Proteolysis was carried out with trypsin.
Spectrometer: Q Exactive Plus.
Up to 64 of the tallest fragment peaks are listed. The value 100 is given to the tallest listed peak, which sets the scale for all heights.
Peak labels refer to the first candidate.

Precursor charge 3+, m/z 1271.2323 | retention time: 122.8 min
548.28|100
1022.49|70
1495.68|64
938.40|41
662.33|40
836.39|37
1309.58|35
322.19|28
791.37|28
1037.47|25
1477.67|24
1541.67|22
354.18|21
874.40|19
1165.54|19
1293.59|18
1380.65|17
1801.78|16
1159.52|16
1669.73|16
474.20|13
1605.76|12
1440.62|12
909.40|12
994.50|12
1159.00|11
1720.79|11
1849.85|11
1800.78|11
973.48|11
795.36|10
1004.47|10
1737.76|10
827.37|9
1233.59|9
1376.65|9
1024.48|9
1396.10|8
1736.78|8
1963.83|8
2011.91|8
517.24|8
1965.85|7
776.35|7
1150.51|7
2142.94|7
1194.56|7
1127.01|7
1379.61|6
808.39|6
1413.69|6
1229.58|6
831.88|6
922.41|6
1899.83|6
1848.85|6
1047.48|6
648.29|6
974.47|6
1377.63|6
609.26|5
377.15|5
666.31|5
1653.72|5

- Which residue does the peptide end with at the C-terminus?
  Arginine, symbol R.

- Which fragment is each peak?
  322.19,y2
548.28,y4
662.33,y5
791.37,y6
938.40,y7
1037.47,y8
1165.54,y9
1293.59,y10
1440.62,y11
1541.67,y12
1669.73,y13
1800.78,y14
1963.83,y15
1159.00,y18^2
795.36,b8
909.40,b10
1022.49,b11
1233.59,b13
1380.65,b14
1495.68,b15
1720.79,b17
1848.85,b18
2011.91,b19
2142.94,b20
874.40,y7-CH4SO
973.48,y8-CH4SO
1229.58,y10-CH4SO
1736.78,y14-CH4SO
1899.83,y15-CH4SO
1004.47,b11-H2O
1477.67,b15-H2O
1127.01,b21-H2O^2
994.50,a11
354.18,internal PQQ
377.15,internal NFD
474.20,internal PNFD
517.24,internal PQQY
609.26,internal PTGSHE
1801.78,y14 iso1
1849.85,b18 iso1

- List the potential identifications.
  SVPTGSHEGGLPNFDPQQYMQTM[Oxidation]QQVM[Oxidation]ENPEFR
Assignment confidence: 0.99

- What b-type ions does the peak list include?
  b8, b10, b11, b13, b14, b15, b17, b18, b19 and b20.

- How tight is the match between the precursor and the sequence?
  The deviation from the calculated m/z of 1271.2310 is +1.0 ppm.